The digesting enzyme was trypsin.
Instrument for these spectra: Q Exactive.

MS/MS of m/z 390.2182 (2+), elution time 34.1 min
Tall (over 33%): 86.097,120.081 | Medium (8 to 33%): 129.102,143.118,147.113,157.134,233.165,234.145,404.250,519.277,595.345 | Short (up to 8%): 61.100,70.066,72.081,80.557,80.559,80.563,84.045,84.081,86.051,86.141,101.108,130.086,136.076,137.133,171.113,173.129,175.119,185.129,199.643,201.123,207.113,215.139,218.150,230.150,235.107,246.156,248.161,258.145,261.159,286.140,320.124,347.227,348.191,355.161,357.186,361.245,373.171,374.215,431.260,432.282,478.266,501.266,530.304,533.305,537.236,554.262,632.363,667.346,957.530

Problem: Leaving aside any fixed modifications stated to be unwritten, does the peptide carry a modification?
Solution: No reportable modification.

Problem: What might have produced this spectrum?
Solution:
#1 FIDGISK (99%)

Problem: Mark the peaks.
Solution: 147.113 -> y1, 234.145 -> y2, 347.227 -> y3, 404.250 -> y4, 519.277 -> y5, 632.363 -> y6, 261.159 -> b2, 129.102 -> y1-H2O, 130.086 -> y1-NH3, 501.266 -> y5-H2O, 233.165 -> a2, 348.191 -> a3, 143.118 -> internal GI-CO, 171.113 -> internal GI, 173.129 -> internal IS-CO, 201.123 -> internal IS, 258.145 -> internal GIS, 286.140 -> internal IDG, 373.171 -> internal DGIS, 84.081 -> imm. K-NH3, 86.097 -> imm. L/I, 101.108 -> imm. K, 120.081 -> imm. F

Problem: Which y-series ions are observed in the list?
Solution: y1, y2, y3, y4, y5 and y6.

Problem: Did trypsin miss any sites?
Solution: No.